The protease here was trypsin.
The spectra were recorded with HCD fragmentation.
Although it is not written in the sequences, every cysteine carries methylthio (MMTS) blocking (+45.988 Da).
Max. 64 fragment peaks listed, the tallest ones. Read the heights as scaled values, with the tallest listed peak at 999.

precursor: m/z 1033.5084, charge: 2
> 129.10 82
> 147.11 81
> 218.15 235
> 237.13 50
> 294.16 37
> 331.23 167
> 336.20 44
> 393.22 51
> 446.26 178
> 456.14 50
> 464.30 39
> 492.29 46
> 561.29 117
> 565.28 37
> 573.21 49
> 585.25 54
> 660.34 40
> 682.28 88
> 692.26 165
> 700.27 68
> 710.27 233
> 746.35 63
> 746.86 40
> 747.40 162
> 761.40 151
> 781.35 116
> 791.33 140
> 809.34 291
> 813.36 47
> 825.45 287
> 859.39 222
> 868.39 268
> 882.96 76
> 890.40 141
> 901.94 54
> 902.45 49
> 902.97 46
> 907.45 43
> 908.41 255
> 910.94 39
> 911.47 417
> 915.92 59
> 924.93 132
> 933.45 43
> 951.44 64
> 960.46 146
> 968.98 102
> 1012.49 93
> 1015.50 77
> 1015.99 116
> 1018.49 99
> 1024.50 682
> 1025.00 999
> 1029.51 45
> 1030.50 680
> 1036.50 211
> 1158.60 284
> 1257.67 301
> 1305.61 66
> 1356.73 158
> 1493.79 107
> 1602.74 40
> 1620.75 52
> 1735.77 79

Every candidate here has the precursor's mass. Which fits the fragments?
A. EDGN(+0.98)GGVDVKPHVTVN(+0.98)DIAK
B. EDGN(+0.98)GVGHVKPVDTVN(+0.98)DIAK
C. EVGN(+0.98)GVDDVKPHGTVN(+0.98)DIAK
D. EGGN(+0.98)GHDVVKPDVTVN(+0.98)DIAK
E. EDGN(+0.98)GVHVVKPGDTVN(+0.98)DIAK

EDGN(+0.98)GVHVVKPGDTVN(+0.98)DIAK, option E. Number of matched b and y ions: 16 for A, 19 for B, 13 for C, 13 for D and 28 for E.

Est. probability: 99%
Fragment ions: 1025.00 [precursor-NH3++]; 1024.50 [precursor-H2O++]; 1030.50 [y10+]; 911.47 [y18++]; 1257.67 [y12+]; 809.34 [b8+]; 825.45 [y16++]; 1158.60 [y11+]; 868.39 [b17++]; 908.41 [b9+]; 218.15 [y2+]; 710.27 [b7+]; 859.39 [b17-H2O++]; 1036.50 [b10+]; 446.26 [y4+]; 331.23 [y3+]; 692.26 [b7-H2O+]; 747.40 [y14++]; 1356.73 [y13+]; 761.40 [y7+]; 960.46 [b19++]; 890.40 [b9-H2O+]; 791.33 [b8-H2O+]; 924.93 [b18++]; 561.29 [y5+]; 781.35 [a8+]; 1493.79 [y14+]; 968.98 [y19++]; 1018.49 [b10-H2O+]; 1012.49 [y10-H2O+]; 682.28 [a7+]; 129.10 [y1-H2O+]; 147.11 [y1+]; 1735.77 [b17+]; 882.96 [y17++]; 1305.61 [b13+]; 951.44 [b19-H2O++]; 915.92 [b18-H2O++]; 585.25 [PGDTVN(+0.98) internal]; 1620.75 [b16+]; 393.22 [GVHV internal]; 456.14 [b5-H2O+]; 237.13 [VH internal]; 573.21 [b6+]; 336.20 [VHV internal]; 933.45 [y9+]; 1602.74 [b16-H2O+]; 464.30 [HVVK internal]; 294.16 [GVH internal]